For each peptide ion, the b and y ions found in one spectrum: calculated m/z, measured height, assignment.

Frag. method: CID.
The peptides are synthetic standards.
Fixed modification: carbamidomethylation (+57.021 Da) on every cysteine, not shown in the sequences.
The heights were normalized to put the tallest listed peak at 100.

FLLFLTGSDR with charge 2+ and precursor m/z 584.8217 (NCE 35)
175.119 1% [y1]
261.160 53% [b2]
290.146 3% [y2]
374.244 35% [b3]
377.178 13% [y3]
434.199 74% [y4]
454.745 22% [y8++]
511.287 5% [y9++]
521.312 34% [b4]
535.247 89% [y5]
634.396 45% [b5]
648.331 68% [y6]
735.444 39% [b6]
792.465 9% [b7]
795.400 88% [y7]
879.497 3% [b8]
908.484 100% [y8]
994.524 2% [b9]
1021.568 1% [y9]

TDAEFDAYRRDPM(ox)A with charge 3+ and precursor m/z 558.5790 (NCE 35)
217.082 13% [b2]
288.119 3% [b3]
334.143 8% [y3]
417.162 4% [b4]
462.721 1% [y7++]
498.240 9% [y8++]
535.233 2% [b9++]
629.288 33% [y10++]
670.797 7% [b11++]
679.257 2% [b6]
693.809 44% [y11++]
729.328 100% [y12++]
786.841 23% [y13++]
792.841 3% [b13++]

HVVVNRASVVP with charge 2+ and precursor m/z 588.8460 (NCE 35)
215.139 38% [y2]
237.135 8% [b2]
314.207 6% [y3]
314.692 1% [y6++]
401.239 2% [y4]
432.246 18% [b8++]
472.277 7% [y5]
481.780 89% [b9++]
841.489 4% [y8]
863.485 18% [b8]
940.557 24% [y9]
962.553 100% [b9]
1039.626 3% [y10]

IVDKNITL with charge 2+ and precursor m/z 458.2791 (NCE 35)
132.102 2% [y1]
213.160 27% [b2]
233.150 17% [y2]
328.187 6% [b3]
342.208 2% [b6++]
392.732 35% [b7++]
401.737 5% [y7++]
570.325 2% [b5]
588.372 4% [y5]
683.409 21% [b6]
703.398 100% [y6]
784.456 29% [b7]
802.467 7% [y7]

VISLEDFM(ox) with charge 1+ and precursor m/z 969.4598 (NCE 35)
300.192 2% [b3]
313.122 14% [y2]
413.276 4% [b4]
428.149 20% [y3]
542.318 24% [b5]
557.191 32% [y4]
657.345 58% [b6]
670.275 46% [y5]
757.307 100% [y6]
804.414 98% [b7]
870.391 3% [y7]

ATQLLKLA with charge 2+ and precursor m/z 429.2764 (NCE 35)
173.092 19% [b2]
203.139 66% [y2]
301.151 22% [b3]
328.211 12% [b6++]
331.234 60% [y3]
343.234 89% [y6++]
384.753 54% [b7++]
393.758 13% [y7++]
414.235 52% [b4]
444.318 58% [y4]
527.319 100% [b5]
557.402 68% [y5]
655.414 58% [b6]
685.461 48% [y6]
768.498 60% [b7]
786.508 1% [y7]

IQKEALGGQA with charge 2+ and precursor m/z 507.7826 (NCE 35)
218.114 9% [y2]
242.150 38% [b2]
275.135 2% [y3]
332.156 34% [y4]
370.245 6% [b3]
387.211 1% [y8++]
399.229 4% [b8++]
445.241 32% [y5]
451.241 18% [y9++]
463.259 55% [b9++]
499.287 100% [b4]
516.278 6% [y6]
570.325 20% [b5]
645.320 17% [y7]
683.409 61% [b6]
740.430 9% [b7]
773.415 99% [y8]
797.452 6% [b8]
901.474 9% [y9]

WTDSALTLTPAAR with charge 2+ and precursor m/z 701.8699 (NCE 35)
288.134 6% [b2]
317.193 1% [y3]
403.161 5% [b3]
414.246 85% [y4]
490.193 4% [b4]
500.793 1% [y10++]
515.294 100% [y5]
561.230 19% [b5]
628.378 50% [y6]
674.314 44% [b6]
729.425 83% [y7]
775.362 16% [b7]
842.509 64% [y8]
888.446 36% [b8]
913.547 13% [y9]
989.494 22% [b9]
1000.579 10% [y10]
1115.605 24% [y11]
1216.653 3% [y12]
1228.621 2% [b12]

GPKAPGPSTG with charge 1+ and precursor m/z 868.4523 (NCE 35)
354.214 3% [b4]
361.172 8% [y4]
418.193 3% [y5]
508.288 2% [b6]
515.246 100% [y6]
586.283 31% [y7]
692.373 2% [b8]
714.378 16% [y8]
793.420 5% [b9]